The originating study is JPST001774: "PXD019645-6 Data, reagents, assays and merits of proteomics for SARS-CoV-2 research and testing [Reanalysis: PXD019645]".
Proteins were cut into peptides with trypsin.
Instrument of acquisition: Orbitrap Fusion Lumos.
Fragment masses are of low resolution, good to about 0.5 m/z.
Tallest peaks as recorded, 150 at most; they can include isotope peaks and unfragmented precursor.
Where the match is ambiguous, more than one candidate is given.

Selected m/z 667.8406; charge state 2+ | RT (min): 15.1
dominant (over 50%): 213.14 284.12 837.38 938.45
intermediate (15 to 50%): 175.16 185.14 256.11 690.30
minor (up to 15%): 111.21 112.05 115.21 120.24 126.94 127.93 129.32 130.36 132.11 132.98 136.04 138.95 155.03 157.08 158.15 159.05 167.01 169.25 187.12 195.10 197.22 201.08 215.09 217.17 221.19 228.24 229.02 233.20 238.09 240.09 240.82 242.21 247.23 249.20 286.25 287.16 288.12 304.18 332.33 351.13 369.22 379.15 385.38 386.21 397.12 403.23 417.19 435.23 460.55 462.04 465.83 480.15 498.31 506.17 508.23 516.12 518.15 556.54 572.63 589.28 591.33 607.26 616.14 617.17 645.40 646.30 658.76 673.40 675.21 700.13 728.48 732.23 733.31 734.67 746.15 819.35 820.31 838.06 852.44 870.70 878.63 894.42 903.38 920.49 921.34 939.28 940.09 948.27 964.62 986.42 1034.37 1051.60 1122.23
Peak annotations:
175.16: y1 +R
690.30: y6
837.38: y7 +M(+15.99)
1051.60: y9 +TI
213.14: b2 +VL
284.12: b3 +A
385.38: b4 +T
498.31: b5 +I
645.40: b6 +M(+15.99)
386.21: y3-H2O
819.35: y7-H2O
195.10: b2-H2O
185.14: a2
256.11: a3
Top hit: VLATIM(+15.99)GQTDNR - 75%; alternatively VLAITM(+15.99)GQTDNR - 20%
The order of two neighbouring residues is in doubt.
Measured neutral mass: 1333.667 Da